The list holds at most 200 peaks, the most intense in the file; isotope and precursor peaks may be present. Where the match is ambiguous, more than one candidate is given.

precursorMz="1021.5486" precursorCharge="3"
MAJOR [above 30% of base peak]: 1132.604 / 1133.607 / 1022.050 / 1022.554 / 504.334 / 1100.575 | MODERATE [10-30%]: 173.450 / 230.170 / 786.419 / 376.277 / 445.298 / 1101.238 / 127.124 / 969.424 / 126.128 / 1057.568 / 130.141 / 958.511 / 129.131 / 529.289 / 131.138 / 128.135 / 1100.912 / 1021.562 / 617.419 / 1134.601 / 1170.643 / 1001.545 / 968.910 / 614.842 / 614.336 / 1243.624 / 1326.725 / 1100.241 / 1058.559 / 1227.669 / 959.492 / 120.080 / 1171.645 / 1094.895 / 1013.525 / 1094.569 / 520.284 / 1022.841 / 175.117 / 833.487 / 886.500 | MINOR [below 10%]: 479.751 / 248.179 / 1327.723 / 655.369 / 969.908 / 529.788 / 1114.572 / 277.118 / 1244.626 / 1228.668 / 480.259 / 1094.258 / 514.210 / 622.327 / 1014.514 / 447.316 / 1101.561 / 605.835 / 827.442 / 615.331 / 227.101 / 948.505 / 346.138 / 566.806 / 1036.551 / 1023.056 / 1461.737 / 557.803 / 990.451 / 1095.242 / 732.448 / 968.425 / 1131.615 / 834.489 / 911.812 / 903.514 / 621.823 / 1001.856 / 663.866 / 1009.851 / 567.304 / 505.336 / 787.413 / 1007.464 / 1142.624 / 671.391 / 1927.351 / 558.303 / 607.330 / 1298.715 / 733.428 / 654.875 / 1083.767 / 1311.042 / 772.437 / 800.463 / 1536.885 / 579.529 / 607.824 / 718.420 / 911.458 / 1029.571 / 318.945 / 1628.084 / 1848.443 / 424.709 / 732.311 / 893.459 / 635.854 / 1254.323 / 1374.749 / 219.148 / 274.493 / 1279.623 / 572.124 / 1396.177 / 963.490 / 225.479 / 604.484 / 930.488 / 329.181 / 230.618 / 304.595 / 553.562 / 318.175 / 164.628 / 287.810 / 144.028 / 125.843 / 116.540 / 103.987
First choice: SK[TMT6plex]PETGEVIGVFESLQPSDTDLGAK[TMT6plex]
Conf.: 98%
Modifications: a TMT 6/10/11-plex tag on K2 and a TMT 6/10/11-plex tag on K25
Monoisotopic mass: 3061.6225 Da
Mass error: +0.5 ppm
Backbone bonds with an ion: 16 of 24
Observed mass: 3061.624 Da
Residues the ladder does not order: S1-K2, P3-E4, G6-E7, F12-Q16, P17-S18
Fragment ions:
1132.604  y_9
1133.607  y_9 13C
504.334  y_3
230.170  cleaved tag
786.419  y_13-H2O^2+
376.277  y_1
445.298  b_2
127.124  reporter
126.128  reporter
1057.568  b_8
130.141  reporter
958.511  b_7
129.131  reporter
529.289  b_8^2+
131.138  reporter
128.135  reporter
617.419  y_4
1134.601  y_9 13C2
1170.643  b_9
614.842  b_10^2+ 13C
614.336  b_10^2+
1243.624  y_10-NH3
1326.725  b_11
1227.669  b_10
120.080  F immonium
1171.645  b_9 13C
520.284  b_8-H2O^2+
833.487  y_6
479.751  b_7^2+
1327.723  b_11 13C
655.369  b_11-NH3^2+
529.788  b_8^2+ 13C
1114.572  y_9-H2O
277.118  internal FE
1244.626  y_10-NH3 13C
1228.668  b_10 13C
514.210  internal PETGE
622.327  y_10-NH3^2+
447.316  y_2
605.835  b_10-NH3^2+
227.101  internal PE
948.505  y_7
566.806  y_9^2+
557.803  y_9-H2O^2+
732.448  y_5
834.489  y_6 13C
621.823  y_10-H2O^2+
663.866  b_11^2+
567.304  y_9^2+ 13C
505.336  y_3 13C
671.391  b_4
558.303  y_9-H2O^2+ 13C
654.875  b_11-H2O^2+
772.437  b_5
1029.571  a_8
893.459  b_15-NH3^2+
930.488  y_7-H2O
329.181  internal SLQ

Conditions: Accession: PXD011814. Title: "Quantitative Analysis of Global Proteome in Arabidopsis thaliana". The sample analysed here came from Arabidopsis thaliana. Quantitative proteomics of Arabidopsis thaliana seedlings comparing the gr1 mutant with wild type. Samples were TMT 6-plex labelled, pooled and fractionated by high pH reverse-phase HPLC, so each run is one fraction of the mixed sample. Sample details: material: seedling. The peptides come from proteins digested with trypsin. Fragmentation was carried out by HCD, with Q Exactive as the instrument.